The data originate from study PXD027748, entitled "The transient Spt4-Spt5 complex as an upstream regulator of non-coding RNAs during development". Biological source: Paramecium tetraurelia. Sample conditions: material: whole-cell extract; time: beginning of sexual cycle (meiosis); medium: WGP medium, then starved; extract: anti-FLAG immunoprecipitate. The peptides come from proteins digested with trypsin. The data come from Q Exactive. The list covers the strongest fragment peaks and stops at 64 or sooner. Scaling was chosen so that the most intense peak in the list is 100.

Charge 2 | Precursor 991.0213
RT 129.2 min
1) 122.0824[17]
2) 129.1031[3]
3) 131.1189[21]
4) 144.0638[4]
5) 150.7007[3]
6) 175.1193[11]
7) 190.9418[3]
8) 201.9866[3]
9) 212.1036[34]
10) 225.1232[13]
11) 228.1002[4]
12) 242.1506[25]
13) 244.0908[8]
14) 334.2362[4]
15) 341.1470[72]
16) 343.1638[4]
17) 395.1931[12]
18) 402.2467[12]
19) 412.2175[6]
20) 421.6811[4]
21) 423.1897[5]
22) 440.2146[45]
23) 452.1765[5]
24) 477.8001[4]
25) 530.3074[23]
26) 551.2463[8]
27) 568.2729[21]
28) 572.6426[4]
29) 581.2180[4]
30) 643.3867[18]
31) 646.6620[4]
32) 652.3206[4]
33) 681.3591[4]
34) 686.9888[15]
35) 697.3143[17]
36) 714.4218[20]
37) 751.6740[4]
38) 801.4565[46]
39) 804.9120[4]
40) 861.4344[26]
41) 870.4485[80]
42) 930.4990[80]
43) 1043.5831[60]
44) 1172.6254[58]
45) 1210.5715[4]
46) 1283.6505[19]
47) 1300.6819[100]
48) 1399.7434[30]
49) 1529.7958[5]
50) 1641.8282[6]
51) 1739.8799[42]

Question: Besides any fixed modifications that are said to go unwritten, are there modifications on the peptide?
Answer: Modifications to report: none.

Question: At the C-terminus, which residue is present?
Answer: Arginine, written R.

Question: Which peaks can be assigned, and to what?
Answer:
175.1193: y1
402.2467: y3
530.3074: y4
643.3867: y5
714.4218: y6
801.4565: y7
930.4990: y8
1043.5831: y9
1172.6254: y10
1300.6819: y11
1399.7434: y12
1739.8799: y15
870.4485: y15^2
242.1506: b2
681.3591: b6
1283.6505: y11-17
861.4344: y15-18^2
225.1232: b2-17
212.1036: int PN
244.0908: int NE
341.1470: int PNE
343.1638: int NEV
440.2146: int PNEV
568.2729: int PNEVQ
697.3143: int PNEVQE

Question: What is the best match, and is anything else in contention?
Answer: {"LQPNEVQEIESAIQNLR": "99%"}

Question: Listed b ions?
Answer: b2 and b6.